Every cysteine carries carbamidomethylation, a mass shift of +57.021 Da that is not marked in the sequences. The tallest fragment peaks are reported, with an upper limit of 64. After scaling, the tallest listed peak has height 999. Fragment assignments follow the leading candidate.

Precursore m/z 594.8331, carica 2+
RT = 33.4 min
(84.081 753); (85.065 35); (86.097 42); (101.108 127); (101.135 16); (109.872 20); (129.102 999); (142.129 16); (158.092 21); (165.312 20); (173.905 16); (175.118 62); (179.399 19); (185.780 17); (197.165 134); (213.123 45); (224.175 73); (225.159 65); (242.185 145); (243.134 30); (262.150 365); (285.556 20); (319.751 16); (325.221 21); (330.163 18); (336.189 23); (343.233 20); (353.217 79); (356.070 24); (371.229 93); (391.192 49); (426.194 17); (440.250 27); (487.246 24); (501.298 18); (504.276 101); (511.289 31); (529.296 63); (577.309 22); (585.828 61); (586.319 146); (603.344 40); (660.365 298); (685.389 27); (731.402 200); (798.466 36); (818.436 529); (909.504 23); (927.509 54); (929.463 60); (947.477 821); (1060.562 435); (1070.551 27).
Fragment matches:
imm. K-NH3 84.081
imm. L/I 86.097
a1 101.108
y1-NH3 158.092
y1 175.118
b2-H2O 224.175
b2-NH3 225.159
b2 242.185
internal LE 243.134
y2 262.150
internal LES 330.163
a3 343.233
b3-H2O 353.217
b3 371.229
y3 391.192
b4-H2O 440.250
y4-NH3 487.246
a5 501.298
y4 504.276
b5-H2O 511.289
b5 529.296
p-H2O^2+ 585.828
b6 586.319
y5 603.344
y6 660.365
b7 685.389
y7 731.402
b8 798.466
y8 818.436
b9-H2O 909.504
b9 927.509
y9-H2O 929.463
y9 947.477
y10 1060.562
ID: KLESAGVIESR (99%)
Intensity explained: 77%; Cleavages seen: 10 of 10; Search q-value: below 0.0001; Organism: Bacillus atrophaeus; Observed mass: 1187.652 Da; Residues whose order the peaks leave open: none

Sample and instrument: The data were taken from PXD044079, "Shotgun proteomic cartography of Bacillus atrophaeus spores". Sample origin: Bacillus atrophaeus ATCC 9372. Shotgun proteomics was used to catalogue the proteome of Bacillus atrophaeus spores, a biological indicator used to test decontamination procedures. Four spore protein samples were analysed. The sample: strain: ATCC 9372; material: spores; extract: SDS-PAGE single band, trypsin digest. The sample was digested using trypsin. Instrument = Q Exactive HF.